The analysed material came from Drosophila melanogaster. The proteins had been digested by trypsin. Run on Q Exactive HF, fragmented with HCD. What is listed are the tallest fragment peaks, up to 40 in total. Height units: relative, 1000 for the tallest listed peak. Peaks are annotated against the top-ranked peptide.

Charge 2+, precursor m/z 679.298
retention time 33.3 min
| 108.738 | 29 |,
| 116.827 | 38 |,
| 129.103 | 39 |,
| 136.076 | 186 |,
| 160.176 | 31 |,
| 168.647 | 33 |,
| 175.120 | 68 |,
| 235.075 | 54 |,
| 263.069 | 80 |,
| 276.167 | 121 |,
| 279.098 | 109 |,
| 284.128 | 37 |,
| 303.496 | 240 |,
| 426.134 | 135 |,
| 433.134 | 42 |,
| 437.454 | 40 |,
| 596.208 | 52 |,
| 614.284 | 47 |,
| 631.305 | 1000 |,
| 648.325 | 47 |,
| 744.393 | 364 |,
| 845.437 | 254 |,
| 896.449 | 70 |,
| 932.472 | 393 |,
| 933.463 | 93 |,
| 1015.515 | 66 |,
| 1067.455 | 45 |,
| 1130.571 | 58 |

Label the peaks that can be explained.
136.076 (imm. Y); 175.120 (y1); 235.075 (internal M[Oxidation]S); 263.069 (internal DM[Oxidation]); 276.167 (y2); 279.098 (b2); 426.134 (b3); 596.208 (b5-H2O); 614.284 (y5-NH3); 631.305 (y5); 744.393 (y6); 845.437 (y7); 932.472 (y8); 1015.515 (y9-CH4SO)

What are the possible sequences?
* YDM[Oxidation]STLPEETR, 99%

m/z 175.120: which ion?
m/z 175.120 corresponds to y1, i.e. the last residue (R), charge 1+.

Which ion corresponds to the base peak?
The signal at m/z 631.305 corresponds to y5, namely the last 5 residues (PEETR), charge 1+.

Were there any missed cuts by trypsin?
There are none.

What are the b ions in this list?
b2 and b3.